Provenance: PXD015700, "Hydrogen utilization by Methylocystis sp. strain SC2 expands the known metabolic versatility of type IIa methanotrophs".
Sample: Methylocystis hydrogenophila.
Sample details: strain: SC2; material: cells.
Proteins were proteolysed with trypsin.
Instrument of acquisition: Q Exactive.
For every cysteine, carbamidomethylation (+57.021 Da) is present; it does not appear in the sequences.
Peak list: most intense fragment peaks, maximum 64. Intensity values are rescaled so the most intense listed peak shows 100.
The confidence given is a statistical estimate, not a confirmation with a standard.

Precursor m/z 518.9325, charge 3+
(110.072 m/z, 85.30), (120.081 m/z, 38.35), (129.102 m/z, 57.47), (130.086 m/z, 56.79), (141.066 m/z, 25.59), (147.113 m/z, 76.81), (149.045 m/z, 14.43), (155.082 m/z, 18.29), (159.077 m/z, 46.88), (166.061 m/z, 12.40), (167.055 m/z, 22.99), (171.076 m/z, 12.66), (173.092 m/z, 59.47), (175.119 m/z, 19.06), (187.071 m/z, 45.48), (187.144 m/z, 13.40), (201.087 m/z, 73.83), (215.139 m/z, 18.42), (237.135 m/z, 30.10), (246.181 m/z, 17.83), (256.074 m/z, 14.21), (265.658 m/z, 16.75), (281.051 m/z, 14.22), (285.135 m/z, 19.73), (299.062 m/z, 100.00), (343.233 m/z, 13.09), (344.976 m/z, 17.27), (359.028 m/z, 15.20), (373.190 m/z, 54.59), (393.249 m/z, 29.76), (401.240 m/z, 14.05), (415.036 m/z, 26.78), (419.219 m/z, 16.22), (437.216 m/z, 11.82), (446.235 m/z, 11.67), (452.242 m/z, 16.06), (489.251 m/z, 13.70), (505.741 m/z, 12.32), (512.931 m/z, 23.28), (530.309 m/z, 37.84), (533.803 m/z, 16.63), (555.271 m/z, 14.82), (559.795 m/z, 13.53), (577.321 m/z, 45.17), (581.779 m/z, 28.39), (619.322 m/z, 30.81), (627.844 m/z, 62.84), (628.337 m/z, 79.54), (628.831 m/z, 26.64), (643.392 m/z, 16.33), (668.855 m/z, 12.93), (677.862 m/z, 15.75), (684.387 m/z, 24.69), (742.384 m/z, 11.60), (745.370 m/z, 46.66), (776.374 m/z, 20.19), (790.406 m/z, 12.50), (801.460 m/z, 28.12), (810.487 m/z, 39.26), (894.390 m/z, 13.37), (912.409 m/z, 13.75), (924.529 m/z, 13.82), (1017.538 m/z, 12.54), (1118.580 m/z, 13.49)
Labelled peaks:
147.11,y1 +K
246.18,y2 +V
393.25,y3 +F
530.31,y4 +H
265.66,y4(2+)
643.39,y5 +L
801.46,y7 +GT
401.24,y7(2+)
1017.54,y9 +SE
1118.58,y10 +T
559.80,y10(2+)
419.22,y11(3+) +H
677.86,y12(2+) +V
452.24,y12(3+)
742.38,y13(2+) +E
201.09,b2 +AE
437.22,b4 +VH
912.41,b9
581.78,b11(2+) +LH
129.10,y1-H2O
130.09,y1-NH3
619.32,y11-H2O(2+)
668.86,y12-H2O(2+)
894.39,b9-H2O
173.09,a2
512.93,prec-H2O(3+)
141.07,int. GT-H2O
159.08,int. GT
187.07,int. EG
187.14,int. TL-CO
215.14,int. TL
237.14,int. VH
285.14,int. HF
110.07,immonium H
120.08,immonium F
Peptide matches:
1) AEVHTSEGTLHFVK: 99%
PTMs: none
Formula: C69H107N19O22
Explained intensity: 57%
Backbone bonds with an ion: 11 of 13
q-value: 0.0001
Observed mass: 1553.776 Da